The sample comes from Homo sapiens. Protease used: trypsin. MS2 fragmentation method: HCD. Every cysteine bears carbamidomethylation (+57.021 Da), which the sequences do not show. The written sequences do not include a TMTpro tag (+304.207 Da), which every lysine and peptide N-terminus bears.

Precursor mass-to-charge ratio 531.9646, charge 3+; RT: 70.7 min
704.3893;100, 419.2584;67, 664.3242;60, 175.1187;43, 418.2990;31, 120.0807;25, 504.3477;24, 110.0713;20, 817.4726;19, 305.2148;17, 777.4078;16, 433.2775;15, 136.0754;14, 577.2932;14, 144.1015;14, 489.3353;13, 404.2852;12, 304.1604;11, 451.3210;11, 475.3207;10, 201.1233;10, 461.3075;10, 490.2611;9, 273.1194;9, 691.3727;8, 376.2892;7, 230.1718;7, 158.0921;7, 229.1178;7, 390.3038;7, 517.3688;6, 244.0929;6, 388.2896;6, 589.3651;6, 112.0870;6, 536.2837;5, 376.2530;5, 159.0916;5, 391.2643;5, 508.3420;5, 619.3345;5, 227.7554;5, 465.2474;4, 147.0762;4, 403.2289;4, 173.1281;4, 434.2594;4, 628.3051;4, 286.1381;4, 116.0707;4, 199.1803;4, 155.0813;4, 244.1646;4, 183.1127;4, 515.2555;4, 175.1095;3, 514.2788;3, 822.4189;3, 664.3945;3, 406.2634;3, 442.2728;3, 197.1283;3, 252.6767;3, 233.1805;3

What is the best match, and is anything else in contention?
NIGDLLSSSIDR (0.99)

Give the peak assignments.
  112.0870 Imm-R-NH3
  158.0921 y1-NH3
  173.1281 int LS-CO
  175.1187 y1
  183.1127 int LS-H2O
  201.1233 int LS
  229.1178 int DL
  273.1194 y2-NH3
  286.1381 int IGD
  305.2148 tag ion
  391.2643 a1
  403.2289 y3
  419.2584 b1
  490.2611 y4
  504.3477 a2
  577.2932 y5
  589.3651 b3
  664.3242 y6
  704.3893 b4
  777.4078 y7
  817.4726 b5

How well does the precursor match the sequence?
The m/z calculates to 531.9638, so the error is +1.6 ppm.

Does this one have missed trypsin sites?
No missed sites.